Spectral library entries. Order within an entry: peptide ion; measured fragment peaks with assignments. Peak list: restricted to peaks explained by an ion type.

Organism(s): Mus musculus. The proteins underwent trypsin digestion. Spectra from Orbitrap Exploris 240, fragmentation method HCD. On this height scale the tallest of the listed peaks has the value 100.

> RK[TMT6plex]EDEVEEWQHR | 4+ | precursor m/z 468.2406
m=110.071 i=60 imm H
m=112.087 i=11 imm R-NH3
m=156.593 i=7 y2 2+
m=157.109 i=5 y1-H2O
m=158.092 i=15 y1-NH3
m=159.092 i=100 imm W
m=175.119 i=78 y1
m=230.170 i=16 cleaved tag
m=294.167 i=5 y2-H2O
m=295.152 i=5 y2-NH3
m=305.148 i=7 y4-NH3 2+
m=312.178 i=40 y2
m=371.208 i=7 b4-NH3 2+
m=379.721 i=89 b4 2+
m=423.210 i=27 y3-NH3
m=435.730 i=7 b5-NH3 2+
m=440.236 i=51 y3
m=444.243 i=95 b5 2+
m=485.265 i=6 b6-NH3 2+
m=493.777 i=43 b6 2+
m=549.787 i=9 b7-NH3 2+
m=558.298 i=83 b7 2+
m=609.287 i=6 y4-NH3
m=613.814 i=5 b8-H2O 2+
m=614.311 i=7 b8-NH3 2+
m=622.819 i=54 b8 2+
m=626.316 i=30 y4
m=755.358 i=12 y5
m=884.402 i=6 y6
Reliability: confident

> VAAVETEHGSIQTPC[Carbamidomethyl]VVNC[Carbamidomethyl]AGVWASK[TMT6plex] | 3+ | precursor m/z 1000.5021
m=110.071 i=4 imm H
m=133.043 i=8 imm C(cam)
m=143.118 i=8 a2
m=159.091 i=9 imm W
m=171.113 i=15 b2
m=230.095 i=12 int PC[Carbamidomethyl]-CO
m=230.170 i=20 cleaved tag
m=232.075 i=3 int C[Carbamidomethyl]A
m=242.150 i=14 b3
m=258.090 i=28 int PC[Carbamidomethyl]
m=275.081 i=9 int NC[Carbamidomethyl]
m=289.096 i=7 int C[Carbamidomethyl]AG
m=313.223 i=3 a4
m=341.218 i=3 b4
m=346.118 i=4 int NC[Carbamidomethyl]A
m=357.159 i=24 int PC[Carbamidomethyl]V
m=374.149 i=3 int VNC[Carbamidomethyl]
m=376.275 i=23 y1
m=403.139 i=7 int NC[Carbamidomethyl]AG
m=456.227 i=11 int PC[Carbamidomethyl]VV
m=463.307 i=54 y2
m=534.344 i=62 y3
m=570.270 i=6 int PC[Carbamidomethyl]VVN
m=662.329 i=3 b13 2+
m=700.350 i=3 b7
m=720.423 i=100 y4
m=809.414 i=5 a8
m=819.492 i=14 y5
m=837.409 i=11 b8
m=876.513 i=46 y6
m=894.430 i=8 b9
m=947.550 i=22 y7
m=953.473 i=3 y15 2+
m=963.451 i=7 b10-H2O
m=981.462 i=19 b10
m=1066.554 i=4 a11
m=1076.535 i=12 b11-H2O
m=1094.547 i=15 b11
m=1107.581 i=12 y8
m=1194.616 i=3 a12
m=1204.600 i=4 b12-H2O
m=1221.624 i=18 y9
m=1222.610 i=33 b12
m=1295.661 i=3 a13
m=1305.642 i=20 b13-H2O
m=1320.694 i=9 y10
m=1323.652 i=24 b13
m=1580.735 i=4 b15
m=1679.806 i=4 b16
Reliability: confident